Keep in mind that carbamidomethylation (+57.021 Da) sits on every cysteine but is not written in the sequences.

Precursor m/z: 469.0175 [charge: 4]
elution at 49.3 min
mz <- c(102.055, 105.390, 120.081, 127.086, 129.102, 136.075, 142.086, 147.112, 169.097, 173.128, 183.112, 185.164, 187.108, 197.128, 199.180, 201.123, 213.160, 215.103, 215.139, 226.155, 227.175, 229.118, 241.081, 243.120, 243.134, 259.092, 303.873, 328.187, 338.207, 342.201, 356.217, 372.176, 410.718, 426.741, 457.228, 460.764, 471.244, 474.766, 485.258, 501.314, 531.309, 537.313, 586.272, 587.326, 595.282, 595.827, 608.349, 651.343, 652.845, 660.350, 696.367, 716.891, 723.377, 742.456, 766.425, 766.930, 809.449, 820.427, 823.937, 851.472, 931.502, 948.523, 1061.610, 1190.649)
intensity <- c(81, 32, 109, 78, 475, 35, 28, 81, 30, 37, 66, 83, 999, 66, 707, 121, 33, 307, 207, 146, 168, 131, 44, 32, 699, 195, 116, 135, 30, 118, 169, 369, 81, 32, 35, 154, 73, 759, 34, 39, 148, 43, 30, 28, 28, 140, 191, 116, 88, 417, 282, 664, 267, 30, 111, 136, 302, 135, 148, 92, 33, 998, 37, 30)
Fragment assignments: 147.112 [y1 +K] | 537.313 [y4 +AYR] | 608.349 [y5 +A] | 723.377 [y6 +N[Deamidated]] | 851.472 [y7 +K] | 948.523 [y8 +P] | 474.766 [y8++] | 1061.610 [y9 +I] | 531.309 [y9++] | 1190.649 [y10 +E] | 595.827 [y10++] | 660.350 [y11++ +E] | 716.891 [y12++ +L] | 766.425 [y13++ +V] | 823.937 [y14++ +D] | 587.326 [y15+++ +L] | 227.175 [b2 +IL] | 342.201 [b3 +D] | 129.102 [y1-H2O] | 931.502 [y8-NH3] | 651.343 [y11-H2O++] | 199.180 [a2] | 185.164 [int VL-CO] | 187.108 [int DV-CO] | 201.123 [int LD-CO] | 213.160 [int VL] | 215.103 [int DV] | 215.139 [int LE-CO] | 226.155 [int PK] | 229.118 [int LD] | 241.081 [int EE-H2O] | 243.134 [int LE] | 259.092 [int EE] | 328.187 [int LDV] | 372.176 [int LEE] | 457.228 [int DVLE] | 471.244 [int VLEE] | 485.258 [int LEEI] | 102.055 [E immonium] | 136.075 [Y immonium] | 766.930 [y13++ iso1]
Top hit: ILDVLEEIPKN[Deamidated]AAYRK
Estimated confidence: 0.99
PTMs: deamidation on N11 | Molecular formula: C85H141N21O26 | Precursor mass error: +2.8 ppm | Backbone bonds with an ion: 13 of 15 | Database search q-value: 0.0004 | Protein's organism: Homo sapiens | Neutral mass: 1872.041 Da | Residues whose order the peaks leave open: A13-R15

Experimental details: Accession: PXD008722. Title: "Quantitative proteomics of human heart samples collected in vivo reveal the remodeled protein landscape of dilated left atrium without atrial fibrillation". Taxonomy: Homo sapiens. The sample: material: right atrium biopsy; clinical group: mitral valve regurgitation; fraction: 1. For digestion, trypsin was used. Fragmentation by HCD; spectra measured on Q Exactive.